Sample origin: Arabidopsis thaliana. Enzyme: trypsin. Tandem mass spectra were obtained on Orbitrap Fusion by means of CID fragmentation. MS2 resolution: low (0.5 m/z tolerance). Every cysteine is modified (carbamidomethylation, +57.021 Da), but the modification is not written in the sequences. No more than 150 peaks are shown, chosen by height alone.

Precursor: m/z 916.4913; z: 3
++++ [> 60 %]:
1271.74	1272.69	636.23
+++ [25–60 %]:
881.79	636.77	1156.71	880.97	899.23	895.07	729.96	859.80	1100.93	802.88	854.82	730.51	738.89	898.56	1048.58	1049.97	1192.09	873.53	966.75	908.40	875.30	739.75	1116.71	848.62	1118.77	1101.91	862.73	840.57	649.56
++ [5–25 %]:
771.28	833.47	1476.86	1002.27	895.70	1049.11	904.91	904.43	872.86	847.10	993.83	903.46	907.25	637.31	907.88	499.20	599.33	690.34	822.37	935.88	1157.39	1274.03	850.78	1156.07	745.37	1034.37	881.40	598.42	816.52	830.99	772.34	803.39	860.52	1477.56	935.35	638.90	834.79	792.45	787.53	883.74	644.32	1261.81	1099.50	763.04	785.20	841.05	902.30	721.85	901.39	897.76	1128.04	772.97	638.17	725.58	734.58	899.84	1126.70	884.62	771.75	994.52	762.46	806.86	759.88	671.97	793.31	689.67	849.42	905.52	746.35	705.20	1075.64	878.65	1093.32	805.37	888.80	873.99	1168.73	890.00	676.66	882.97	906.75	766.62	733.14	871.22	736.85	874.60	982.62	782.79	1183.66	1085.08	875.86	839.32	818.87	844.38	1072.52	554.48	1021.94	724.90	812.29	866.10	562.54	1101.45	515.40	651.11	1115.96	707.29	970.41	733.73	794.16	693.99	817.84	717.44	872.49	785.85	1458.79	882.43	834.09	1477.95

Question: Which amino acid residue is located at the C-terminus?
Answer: Arginine [R].

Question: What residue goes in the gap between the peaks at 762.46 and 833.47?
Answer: Taking the difference yields 71.01, in agreement with alanine (A), residue mass 71.04.

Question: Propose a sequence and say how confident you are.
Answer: VLEAVHIASNKNTVPGDVSAM(ox)VPGGIR
Certainty: 99%
Could also be: none in contention

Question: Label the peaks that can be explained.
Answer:
- 499.20: y5
- 598.42: y6 +V
- 745.37: y7 +M(ox)
- 816.52: y8 +A
- 903.46: y9 +S
- 1271.74: y13
- 636.23: y13++
- 1049.97: y21++
- 1118.77: y22++ +H
- 802.88: y24+++ +AV
- 762.46: b7
- 833.47: b8 +A
- 689.67: b13++
- 1476.86: b14 +V
- 738.89: b14++
- 787.53: b15++ +P
- 873.53: b17++ +GD
- 966.75: b19++ +VS
- 1075.64: b21++ +AM(ox)
- 729.96: b14-H2O++
- 1272.69: y13 13C

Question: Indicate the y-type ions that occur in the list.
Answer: y5, y6, y7, y8, y9, y13, y21, y22 and y24.

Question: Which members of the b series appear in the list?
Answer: b7, b8, b13, b14, b15, b17, b19 and b21.